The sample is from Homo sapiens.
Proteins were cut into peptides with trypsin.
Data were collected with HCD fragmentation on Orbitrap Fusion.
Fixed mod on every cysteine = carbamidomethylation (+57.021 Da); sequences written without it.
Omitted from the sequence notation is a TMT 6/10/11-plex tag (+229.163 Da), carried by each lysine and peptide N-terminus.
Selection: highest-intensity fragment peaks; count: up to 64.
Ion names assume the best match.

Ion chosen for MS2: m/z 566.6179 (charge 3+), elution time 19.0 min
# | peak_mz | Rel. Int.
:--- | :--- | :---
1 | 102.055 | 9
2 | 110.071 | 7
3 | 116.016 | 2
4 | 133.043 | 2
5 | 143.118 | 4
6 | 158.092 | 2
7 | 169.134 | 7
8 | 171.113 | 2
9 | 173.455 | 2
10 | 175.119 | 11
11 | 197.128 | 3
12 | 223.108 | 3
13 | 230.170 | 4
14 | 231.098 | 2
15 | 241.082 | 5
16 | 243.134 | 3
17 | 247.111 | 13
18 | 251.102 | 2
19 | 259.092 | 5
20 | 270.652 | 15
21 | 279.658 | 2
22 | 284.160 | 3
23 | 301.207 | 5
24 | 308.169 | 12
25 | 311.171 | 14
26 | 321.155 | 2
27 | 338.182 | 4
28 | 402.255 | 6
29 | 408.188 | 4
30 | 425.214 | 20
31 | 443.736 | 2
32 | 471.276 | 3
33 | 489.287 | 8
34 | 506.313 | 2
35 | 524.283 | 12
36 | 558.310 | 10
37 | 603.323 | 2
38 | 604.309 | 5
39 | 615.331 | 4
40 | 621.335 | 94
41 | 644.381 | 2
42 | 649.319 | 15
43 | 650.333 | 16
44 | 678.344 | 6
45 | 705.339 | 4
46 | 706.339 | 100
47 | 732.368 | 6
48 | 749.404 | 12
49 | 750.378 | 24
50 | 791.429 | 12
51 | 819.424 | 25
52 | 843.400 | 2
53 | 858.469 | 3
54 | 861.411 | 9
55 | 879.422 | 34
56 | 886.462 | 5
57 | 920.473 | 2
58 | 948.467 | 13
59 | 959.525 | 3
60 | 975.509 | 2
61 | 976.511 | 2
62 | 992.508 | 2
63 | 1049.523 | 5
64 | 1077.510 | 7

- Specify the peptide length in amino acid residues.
  13 residues in total.

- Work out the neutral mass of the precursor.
  First m/z − 1.00728, then × 3: 1696.832 Da.

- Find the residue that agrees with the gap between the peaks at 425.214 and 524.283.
  The residue matching the gap of 99.069 is valine (V), residue mass 99.068.

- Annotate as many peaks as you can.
  immonium E: 102.055
immonium C(cam): 133.043
int GL-CO: 143.118
y(1)-NH3: 158.092
int PV-CO: 169.134
int GL: 171.113
y(1): 175.119
int PV: 197.128
int SY-CO: 223.108
tag ion: 230.170
int EE-CO: 231.098
int EE-H2O: 241.082
int LE: 243.134
int SY: 251.102
int EE: 259.092
int PVS: 284.160
b(1): 301.207
y(5)^2: 311.171
y(2)-NH3: 321.155
y(2): 338.182
b(2): 402.255
y(3)-NH3: 408.188
y(3): 425.214
b(3)-H2O: 471.276
b(3): 489.287
y(4): 524.283
y(5)-H2O: 603.323
y(5)-NH3: 604.309
y(5): 621.335
b(4): 649.319
a(5): 678.344
b(5): 706.339
y(6)-H2O: 732.368
y(6): 750.378
a(6): 791.429
b(6): 819.424
y(7)-H2O: 861.411
y(7): 879.422
a(7): 920.473
b(7): 948.467
y(8): 992.508
y(9): 1049.523
b(8): 1077.510

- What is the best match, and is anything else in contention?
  {"ATSCGLEEPVSYR": "99%"}

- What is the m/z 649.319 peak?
  mz=649.319; ion=b(4); description=the first 4 residues (ATSC), charge 1+

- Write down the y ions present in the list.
  y1, y2, y3, y4, y5, y6, y7, y8 and y9.